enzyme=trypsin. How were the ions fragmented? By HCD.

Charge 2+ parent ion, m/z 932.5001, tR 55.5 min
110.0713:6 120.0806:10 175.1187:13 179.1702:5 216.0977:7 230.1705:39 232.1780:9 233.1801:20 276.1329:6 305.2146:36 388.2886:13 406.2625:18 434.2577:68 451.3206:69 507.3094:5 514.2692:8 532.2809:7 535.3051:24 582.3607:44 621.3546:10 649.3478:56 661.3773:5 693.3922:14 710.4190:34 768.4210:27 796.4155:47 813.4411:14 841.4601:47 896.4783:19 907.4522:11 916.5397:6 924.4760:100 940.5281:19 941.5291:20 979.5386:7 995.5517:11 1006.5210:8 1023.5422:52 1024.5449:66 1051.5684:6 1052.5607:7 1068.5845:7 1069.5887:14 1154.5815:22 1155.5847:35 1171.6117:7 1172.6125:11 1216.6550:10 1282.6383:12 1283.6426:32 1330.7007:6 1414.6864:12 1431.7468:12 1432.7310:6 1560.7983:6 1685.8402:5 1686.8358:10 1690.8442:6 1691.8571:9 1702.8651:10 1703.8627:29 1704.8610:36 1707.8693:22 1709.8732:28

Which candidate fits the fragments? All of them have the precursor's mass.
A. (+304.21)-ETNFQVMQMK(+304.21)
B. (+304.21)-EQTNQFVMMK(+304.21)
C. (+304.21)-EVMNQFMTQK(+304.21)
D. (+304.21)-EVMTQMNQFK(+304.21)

A. b and y ions matched to peaks: 14 for A, 4 for B, 2 for C and 2 for D.

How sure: confident
Matched peaks:
120.08  F immonium
216.10  int TN
276.13  int FQ
305.21  intact tag
406.26  a1
434.26  b1
451.32  y1
507.31  a2
535.31  b2
582.36  y2
621.35  a3
649.35  b3
693.39  y3-NH3
710.42  y3
768.42  a4
796.42  b4
841.46  y4
896.48  a5
907.45  b5-NH3
924.48  b5
940.53  y5
941.53  y5 isotope
995.55  a6
1006.52  b6-NH3
1023.54  b6
1024.54  b6 isotope
1051.57  y6-NH3
1068.58  y6
1154.58  b7
1282.64  b8